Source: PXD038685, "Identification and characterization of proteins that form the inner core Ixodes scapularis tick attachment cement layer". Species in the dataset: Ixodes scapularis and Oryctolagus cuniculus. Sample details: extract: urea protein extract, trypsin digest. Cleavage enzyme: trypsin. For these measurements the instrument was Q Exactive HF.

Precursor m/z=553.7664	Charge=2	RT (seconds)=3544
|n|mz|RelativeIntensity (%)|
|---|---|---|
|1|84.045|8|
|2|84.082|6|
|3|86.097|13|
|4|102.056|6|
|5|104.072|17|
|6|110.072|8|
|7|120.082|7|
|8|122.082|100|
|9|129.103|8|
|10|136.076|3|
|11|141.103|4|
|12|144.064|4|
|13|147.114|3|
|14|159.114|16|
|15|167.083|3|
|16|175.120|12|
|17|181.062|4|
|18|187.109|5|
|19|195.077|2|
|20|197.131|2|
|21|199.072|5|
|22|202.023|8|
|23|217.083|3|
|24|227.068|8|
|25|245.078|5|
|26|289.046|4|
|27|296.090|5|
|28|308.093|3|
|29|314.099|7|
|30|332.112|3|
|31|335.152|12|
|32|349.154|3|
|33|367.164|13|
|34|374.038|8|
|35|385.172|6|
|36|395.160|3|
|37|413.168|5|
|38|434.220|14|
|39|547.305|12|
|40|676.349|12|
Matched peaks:
| m/z | ion |
|---|---|
| 175.120 | y1 |
| 335.152 | y2 |
| 434.220 | y3 |
| 547.305 | y4 |
| 676.349 | y5 |
| 245.078 | b2 |
| 332.112 | b3 |
| 227.068 | b2-H2O |
| 314.099 | b3-H2O |
| 413.168 | b4-H2O |
| 102.056 | a1 |
| 217.083 | a2 |
| 84.045 | immonium E-H2O |
| 86.097 | immonium L/I |
Top hit: EDSVELVC[Carbamidomethyl]R (confidence 99%)
Precursor mass error: +9.8 ppm
Cleavages seen: 7 of 8
Residues the ladder does not order: E1-D2